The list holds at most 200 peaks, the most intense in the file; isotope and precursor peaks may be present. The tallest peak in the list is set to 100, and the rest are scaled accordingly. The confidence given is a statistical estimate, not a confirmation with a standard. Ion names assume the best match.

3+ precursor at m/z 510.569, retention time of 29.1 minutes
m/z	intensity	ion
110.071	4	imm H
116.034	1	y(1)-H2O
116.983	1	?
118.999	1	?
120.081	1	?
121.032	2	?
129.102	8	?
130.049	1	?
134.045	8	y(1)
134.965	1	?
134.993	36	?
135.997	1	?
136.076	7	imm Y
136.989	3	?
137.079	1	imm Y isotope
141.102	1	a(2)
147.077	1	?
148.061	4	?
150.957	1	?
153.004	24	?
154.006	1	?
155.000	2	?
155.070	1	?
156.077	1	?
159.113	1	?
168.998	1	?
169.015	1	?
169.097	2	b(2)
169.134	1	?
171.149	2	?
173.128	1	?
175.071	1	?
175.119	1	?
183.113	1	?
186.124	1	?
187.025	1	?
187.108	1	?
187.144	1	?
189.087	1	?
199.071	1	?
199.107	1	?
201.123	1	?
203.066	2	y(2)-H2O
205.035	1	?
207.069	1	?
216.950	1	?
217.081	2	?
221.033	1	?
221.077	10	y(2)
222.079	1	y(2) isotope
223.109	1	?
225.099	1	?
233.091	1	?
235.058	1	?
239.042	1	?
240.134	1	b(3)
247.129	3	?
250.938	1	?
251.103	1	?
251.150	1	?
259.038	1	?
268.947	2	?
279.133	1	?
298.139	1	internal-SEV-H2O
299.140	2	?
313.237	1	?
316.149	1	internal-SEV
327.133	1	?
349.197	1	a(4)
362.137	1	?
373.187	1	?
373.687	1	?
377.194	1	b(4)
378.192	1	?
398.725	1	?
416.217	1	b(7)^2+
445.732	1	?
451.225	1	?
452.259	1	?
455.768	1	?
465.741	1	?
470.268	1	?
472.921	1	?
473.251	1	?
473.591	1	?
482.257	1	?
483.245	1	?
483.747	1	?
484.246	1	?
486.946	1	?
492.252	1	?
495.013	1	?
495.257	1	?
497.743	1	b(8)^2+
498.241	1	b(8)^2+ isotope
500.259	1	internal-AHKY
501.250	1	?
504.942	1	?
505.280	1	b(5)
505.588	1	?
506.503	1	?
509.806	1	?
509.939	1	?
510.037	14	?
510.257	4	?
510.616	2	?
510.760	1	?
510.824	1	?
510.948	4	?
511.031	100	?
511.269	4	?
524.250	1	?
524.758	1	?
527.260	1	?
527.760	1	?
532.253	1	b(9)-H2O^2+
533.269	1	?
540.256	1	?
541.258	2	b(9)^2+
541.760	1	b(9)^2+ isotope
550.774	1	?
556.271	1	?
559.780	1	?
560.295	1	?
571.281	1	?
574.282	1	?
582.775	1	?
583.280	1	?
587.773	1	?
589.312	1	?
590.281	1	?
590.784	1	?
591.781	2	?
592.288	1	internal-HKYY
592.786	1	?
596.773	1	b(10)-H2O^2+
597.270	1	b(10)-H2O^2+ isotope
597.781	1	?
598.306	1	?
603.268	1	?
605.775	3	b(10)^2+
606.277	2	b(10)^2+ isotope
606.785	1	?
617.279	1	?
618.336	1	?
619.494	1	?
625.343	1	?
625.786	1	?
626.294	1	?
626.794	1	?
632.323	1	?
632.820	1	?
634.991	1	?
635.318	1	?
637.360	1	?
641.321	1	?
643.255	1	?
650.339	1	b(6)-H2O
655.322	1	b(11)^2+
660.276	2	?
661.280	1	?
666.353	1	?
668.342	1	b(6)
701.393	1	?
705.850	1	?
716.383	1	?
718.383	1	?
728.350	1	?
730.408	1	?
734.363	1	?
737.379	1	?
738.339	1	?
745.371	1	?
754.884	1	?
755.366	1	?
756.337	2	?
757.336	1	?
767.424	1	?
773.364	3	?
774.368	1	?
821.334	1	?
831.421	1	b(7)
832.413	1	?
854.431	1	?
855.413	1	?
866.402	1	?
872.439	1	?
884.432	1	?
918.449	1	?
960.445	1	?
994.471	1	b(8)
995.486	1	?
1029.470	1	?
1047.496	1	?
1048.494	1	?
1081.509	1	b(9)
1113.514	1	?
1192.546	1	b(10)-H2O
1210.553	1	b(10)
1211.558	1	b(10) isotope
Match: PAAHKYYYSEVSD - 0.99
Formula: C70H96N16O23
Intensity explained: 17%
Bond coverage: 11 of 12
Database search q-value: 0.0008
Source protein: MIF4G domain-containing protein (MIF4GD, A9UHW6)
Residues: 210-222
Observed mass: 1528.685 Da
Order taken from the database: P1-A2

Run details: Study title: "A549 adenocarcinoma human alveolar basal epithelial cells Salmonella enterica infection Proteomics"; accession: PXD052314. Species in the dataset: Escherichia coli and Homo sapiens. Sample details: strain: A549; material: cells. No digest: the peptides were measured without adding a protease. Recorded with HCD fragmentation (instrument: Orbitrap Exploris 480).